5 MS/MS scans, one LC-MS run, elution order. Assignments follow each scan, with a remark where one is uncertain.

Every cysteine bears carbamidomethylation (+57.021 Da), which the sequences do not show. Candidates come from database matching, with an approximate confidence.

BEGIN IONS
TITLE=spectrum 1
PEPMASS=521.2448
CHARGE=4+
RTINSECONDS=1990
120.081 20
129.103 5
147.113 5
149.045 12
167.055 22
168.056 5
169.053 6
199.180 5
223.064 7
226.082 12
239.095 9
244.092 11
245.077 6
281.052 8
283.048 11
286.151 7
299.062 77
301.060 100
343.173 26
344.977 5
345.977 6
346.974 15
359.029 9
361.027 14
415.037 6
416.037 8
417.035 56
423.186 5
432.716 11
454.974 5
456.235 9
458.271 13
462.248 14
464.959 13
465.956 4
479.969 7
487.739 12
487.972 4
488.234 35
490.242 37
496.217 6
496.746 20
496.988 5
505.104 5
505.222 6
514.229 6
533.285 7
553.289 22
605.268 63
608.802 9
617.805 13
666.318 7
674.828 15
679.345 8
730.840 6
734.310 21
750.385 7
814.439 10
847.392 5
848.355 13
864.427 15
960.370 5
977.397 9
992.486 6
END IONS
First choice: REGFDENEIQNAEQM[Oxidation]KK 99%
What each peak is: Imm-F (120.08) | y1-H2O (129.10) | y1 (147.11) | internal EN-H2O (226.08) | internal EN (244.09) | internal DE (245.08) | b2 (286.15) | b3 (343.17) | y7²⁺ (432.72) | a4 (462.25) | y8-H2O²⁺ (487.74) | y8-NH3²⁺ (488.23) | b4 (490.24) | y8²⁺ (496.75) | y9²⁺ (553.29) | b5 (605.27) | y10-H2O²⁺ (608.80) | y10²⁺ (617.81) | y11-NH3²⁺ (666.32) | y11²⁺ (674.83) | y5 (679.35) | y12-NH3²⁺ (730.84) | b6 (734.31) | y6 (750.39) | y7-NH3 (847.39) | b7 (848.36) | y7 (864.43) | b8-NH3 (960.37) | b8 (977.40) | y8 (992.49)

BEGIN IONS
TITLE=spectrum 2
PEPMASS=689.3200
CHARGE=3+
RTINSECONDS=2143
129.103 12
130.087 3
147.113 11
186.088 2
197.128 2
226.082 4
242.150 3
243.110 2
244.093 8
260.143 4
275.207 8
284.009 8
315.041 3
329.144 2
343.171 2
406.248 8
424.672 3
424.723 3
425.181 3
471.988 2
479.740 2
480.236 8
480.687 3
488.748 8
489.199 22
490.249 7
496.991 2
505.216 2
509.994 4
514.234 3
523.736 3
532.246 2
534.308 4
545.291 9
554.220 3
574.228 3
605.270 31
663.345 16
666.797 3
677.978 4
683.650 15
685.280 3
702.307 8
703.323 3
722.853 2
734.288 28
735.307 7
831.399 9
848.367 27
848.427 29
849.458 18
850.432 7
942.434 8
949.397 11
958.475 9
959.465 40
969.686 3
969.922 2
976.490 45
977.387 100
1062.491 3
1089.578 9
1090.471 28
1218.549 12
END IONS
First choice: REGFDENEIQNAEQMKK 90%
What each peak is: y1-H2O (129.10) | y1-NH3 (130.09) | y1 (147.11) | internal NA (186.09) | internal EN-H2O (226.08) | internal IQ (242.15) | internal QN (243.11) | internal EN (244.09) | internal MK (260.14) | y2 (275.21) | internal AEQ (329.14) | b3 (343.17) | y3 (406.25) | b7²⁺ (424.67) | y7²⁺ (424.72) | y8-H2O²⁺ (479.74) | y8-NH3²⁺ (480.24) | b8-NH3²⁺ (480.69) | y8²⁺ (488.75) | b8²⁺ (489.20) | b4 (490.25) | y4 (534.31) | y9²⁺ (545.29) | b5 (605.27) | y5 (663.35) | b11²⁺ (666.80) | prec-NH3³⁺ (683.65) | b12²⁺ (702.31) | y12-NH3²⁺ (722.85) | y7-NH3 (831.40) | b7 (848.37) | y7 (848.43) | a8 (949.40) | y8-H2O (958.48) | y8-NH3 (959.47) | y8 (976.49) | b8 (977.39) | a9 (1062.49) | y9 (1089.58) | b9 (1090.47) | b10 (1218.55)

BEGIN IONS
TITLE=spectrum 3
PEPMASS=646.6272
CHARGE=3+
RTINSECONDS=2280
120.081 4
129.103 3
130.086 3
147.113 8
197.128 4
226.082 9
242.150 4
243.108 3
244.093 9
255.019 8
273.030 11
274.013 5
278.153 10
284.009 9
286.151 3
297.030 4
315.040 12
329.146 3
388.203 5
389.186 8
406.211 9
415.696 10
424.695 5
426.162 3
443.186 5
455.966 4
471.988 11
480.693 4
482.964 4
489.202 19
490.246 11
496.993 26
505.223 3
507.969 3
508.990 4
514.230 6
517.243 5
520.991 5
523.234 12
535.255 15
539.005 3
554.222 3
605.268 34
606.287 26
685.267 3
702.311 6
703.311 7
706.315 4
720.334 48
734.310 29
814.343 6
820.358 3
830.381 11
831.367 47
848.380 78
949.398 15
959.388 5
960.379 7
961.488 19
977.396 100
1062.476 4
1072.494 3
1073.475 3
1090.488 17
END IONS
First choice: REGFDENEIQNAEQMK 99%
What each peak is: Imm-F (120.08) | y1-H2O (129.10) | y1-NH3 (130.09) | y1 (147.11) | internal EN-H2O (226.08) | internal IQ (242.15) | internal QN (243.11) | internal EN (244.09) | y2 (278.15) | b2 (286.15) | internal AEQ (329.15) | y3-H2O (388.20) | y3-NH3 (389.19) | y3 (406.21) | y7-H2O²⁺ (415.70) | internal QNAE (443.19) | b8-NH3²⁺ (480.69) | b8²⁺ (489.20) | b4 (490.25) | y4-H2O (517.24) | y4 (535.26) | b5 (605.27) | y5 (606.29) | b12²⁺ (702.31) | y6-NH3 (703.31) | a6 (706.32) | y6 (720.33) | b6 (734.31) | y7-H2O (830.38) | y7-NH3 (831.37) | a8 (949.40) | b8-H2O (959.39) | b8-NH3 (960.38) | b8 (977.40) | b9 (1090.49)

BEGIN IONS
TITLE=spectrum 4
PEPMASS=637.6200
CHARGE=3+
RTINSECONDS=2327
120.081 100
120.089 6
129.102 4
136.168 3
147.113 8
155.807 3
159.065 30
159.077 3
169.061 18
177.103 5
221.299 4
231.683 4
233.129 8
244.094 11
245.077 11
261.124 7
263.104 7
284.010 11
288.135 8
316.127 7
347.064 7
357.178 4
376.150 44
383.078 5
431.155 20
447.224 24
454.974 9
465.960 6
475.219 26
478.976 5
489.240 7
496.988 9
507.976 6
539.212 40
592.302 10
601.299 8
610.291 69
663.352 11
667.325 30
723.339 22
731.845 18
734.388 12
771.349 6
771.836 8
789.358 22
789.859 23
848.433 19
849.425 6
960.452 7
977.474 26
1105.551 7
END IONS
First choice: EGFDENEIQ[Deamidated]NAEQMKK 55% / EGFDENEIQN[Deamidated]AEQMKK 45%
What each peak is for the first candidate: Imm-F (120.08) | y1-H2O (129.10) | y1 (147.11) | a2 (159.08) | b2-H2O (169.06) | internal EN (244.09) | internal DE (245.08) | internal FD (263.10) | b3-H2O (316.13) | internal NEI (357.18) | b4-H2O (431.16) | y8²⁺ (489.24) | y10-H2O²⁺ (601.30) | y5 (663.35) | y11²⁺ (667.33) | y12-NH3²⁺ (723.34) | y12²⁺ (731.85) | y6 (734.39) | y13²⁺ (789.36) | y13²⁺ isotope (789.86) | y7 (848.43) | y8-NH3 (960.45) | y8 (977.47)

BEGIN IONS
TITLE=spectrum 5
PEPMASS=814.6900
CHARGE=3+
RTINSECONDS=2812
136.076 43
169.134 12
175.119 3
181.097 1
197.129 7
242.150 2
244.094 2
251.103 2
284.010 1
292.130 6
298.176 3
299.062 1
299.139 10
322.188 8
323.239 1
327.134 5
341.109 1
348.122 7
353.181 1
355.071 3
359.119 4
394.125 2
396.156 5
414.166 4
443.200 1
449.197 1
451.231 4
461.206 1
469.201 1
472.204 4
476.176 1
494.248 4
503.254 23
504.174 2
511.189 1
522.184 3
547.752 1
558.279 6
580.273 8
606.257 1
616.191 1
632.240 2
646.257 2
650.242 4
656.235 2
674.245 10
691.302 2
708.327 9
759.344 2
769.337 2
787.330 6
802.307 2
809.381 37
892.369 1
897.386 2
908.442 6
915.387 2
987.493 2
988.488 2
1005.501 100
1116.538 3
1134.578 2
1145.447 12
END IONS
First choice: YYSMEIQDDYQPVTQEEFR isolated at M+1 75% / YYSMEIQDDYQ[Deamidated]PVTQEEFR 10%
What each peak is for the first candidate: Imm-Y (136.08) | internal PV-CO (169.13) | y1 (175.12) | internal PV (197.13) | internal IQ (242.15) | internal QD (244.09) | internal YS (251.10) | internal YQ (292.13) | internal PVT (298.18) | a2 (299.14) | y2 (322.19) | b2 (327.13) | internal SME (348.12) | internal QDD (359.12) | internal DDY (394.13) | b3-H2O (396.16) | b3 (414.17) | y3 (451.23) | internal SMEI (461.21) | internal IQDD (472.20) | y8-H2O²⁺ (494.25) | y8²⁺ (503.25) | internal YSME (511.19) | internal QDDY (522.18) | y9-H2O²⁺ (558.28) | y4 (580.27) | a5 (646.26) | b5-H2O (656.24) | b5 (674.25) | y5-NH3 (691.30) | y5 (708.33) | a6 (759.34) | b6 (787.33) | y6 (809.38) | b7-H2O (897.39) | y7 (908.44) | b7 (915.39) | y8-H2O (987.49) | y8-H2O isotope (988.49) | y8 (1005.50) | y9-NH3 (1116.54) | b9 (1145.45)

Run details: Sampled organism(s): Homo sapiens. Protein cleavage by trypsin. Fragment ions were generated by HCD.